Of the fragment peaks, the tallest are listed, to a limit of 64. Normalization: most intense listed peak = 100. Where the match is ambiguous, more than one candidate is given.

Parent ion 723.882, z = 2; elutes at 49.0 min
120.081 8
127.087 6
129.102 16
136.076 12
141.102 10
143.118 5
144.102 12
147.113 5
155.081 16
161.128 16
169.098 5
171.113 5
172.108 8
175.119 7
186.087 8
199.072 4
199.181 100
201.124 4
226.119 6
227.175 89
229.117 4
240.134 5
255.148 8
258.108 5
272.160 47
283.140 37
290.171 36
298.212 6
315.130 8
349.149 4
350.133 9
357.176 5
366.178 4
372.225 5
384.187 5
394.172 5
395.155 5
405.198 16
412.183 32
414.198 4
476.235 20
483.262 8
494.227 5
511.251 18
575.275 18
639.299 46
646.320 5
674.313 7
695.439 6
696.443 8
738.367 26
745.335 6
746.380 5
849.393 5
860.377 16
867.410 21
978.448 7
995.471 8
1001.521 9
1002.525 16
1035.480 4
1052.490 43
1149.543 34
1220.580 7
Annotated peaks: 127.087 = int. PG-28; 129.102 = y(1)-18; 136.076 = imm Y; 141.102 = int. AP-28; 147.113 = y(1); 155.081 = int. PG; 169.098 = int. AP; 186.087 = int. GQ; 199.181 = a(2); 201.124 = int. EV-28; 226.119 = int. APG; 227.175 = b(2); 229.117 = int. EV; 258.108 = int. QE; 272.160 = y(2)-18; 283.140 = int. PGQ; 290.171 = y(2); 298.212 = b(3); 315.130 = int. GQE; 350.133 = int. YAD; 357.176 = int. QEV; 405.198 = y(3); 412.183 = int. PGQE; 414.198 = int. GQEV; 476.235 = y(4); 511.251 = int. PGQEV; 575.275 = y(10)^2; 639.299 = y(5); 674.313 = int. PGQEVY; 738.367 = y(6); 849.393 = y(7)-18; 867.410 = y(7); 978.448 = y(8)-17; 995.471 = y(8); 1052.490 = y(9); 1149.543 = y(10); 1220.580 = y(11)
Proposed peptides: {"LLAPGQEVYADE[+14.0157]K": "75%", "LLAPGQEVYADEK[+14.0157]": "15%"}
Taxon: Mus musculus
Neutral mass: 1445.749 Da

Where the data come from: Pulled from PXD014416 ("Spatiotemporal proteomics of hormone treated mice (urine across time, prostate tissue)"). The origin of the sample is Mus musculus. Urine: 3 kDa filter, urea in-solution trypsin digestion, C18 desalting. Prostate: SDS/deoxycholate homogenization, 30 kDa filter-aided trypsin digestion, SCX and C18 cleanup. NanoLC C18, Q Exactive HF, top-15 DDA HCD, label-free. Conditions of this sample: material: prostate; treatment: untreated; time: 8 weeks. Cleavage enzyme: trypsin. The experiment used HCD for fragmentation.